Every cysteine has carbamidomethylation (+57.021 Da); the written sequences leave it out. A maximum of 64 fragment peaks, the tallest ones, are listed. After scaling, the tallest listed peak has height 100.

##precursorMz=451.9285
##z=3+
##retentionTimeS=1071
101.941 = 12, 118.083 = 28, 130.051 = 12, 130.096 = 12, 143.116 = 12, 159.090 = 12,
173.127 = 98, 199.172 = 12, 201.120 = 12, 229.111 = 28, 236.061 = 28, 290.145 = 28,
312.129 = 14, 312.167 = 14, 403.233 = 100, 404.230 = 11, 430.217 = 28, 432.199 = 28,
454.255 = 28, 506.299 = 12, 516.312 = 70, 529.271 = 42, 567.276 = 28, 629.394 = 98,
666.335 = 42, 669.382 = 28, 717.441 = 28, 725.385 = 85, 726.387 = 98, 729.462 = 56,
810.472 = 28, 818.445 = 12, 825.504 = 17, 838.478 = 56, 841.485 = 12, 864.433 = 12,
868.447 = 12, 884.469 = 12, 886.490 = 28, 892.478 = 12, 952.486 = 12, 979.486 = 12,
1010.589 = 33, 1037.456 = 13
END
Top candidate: SKDTPPVILIDR (90%)
Elemental formula: C60H104N16O19
Calculated mass: 1352.7664 Da
Mass error: -2.0 ppm
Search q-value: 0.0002
Observed mass: 1352.764 Da
Order not fixed by the main ion series: S1-P5, P6-V7, D11-R12
Ion assignments:
y3	403.233
y5	629.394
b7	725.385
y4	516.312
b8	838.478
b5	529.271
y2	290.145
a8	810.472
y7	825.504

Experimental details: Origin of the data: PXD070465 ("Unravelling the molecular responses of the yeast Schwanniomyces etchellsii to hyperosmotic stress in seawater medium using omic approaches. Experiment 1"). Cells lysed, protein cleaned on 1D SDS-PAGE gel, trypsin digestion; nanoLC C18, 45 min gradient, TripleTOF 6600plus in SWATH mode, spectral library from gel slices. Sample details: organism: Schwanniomyces etchellsii; strain: CECT 11406; material: yeast cells. For digestion, trypsin was used. MS/MS acquired on TripleTOF 6600+.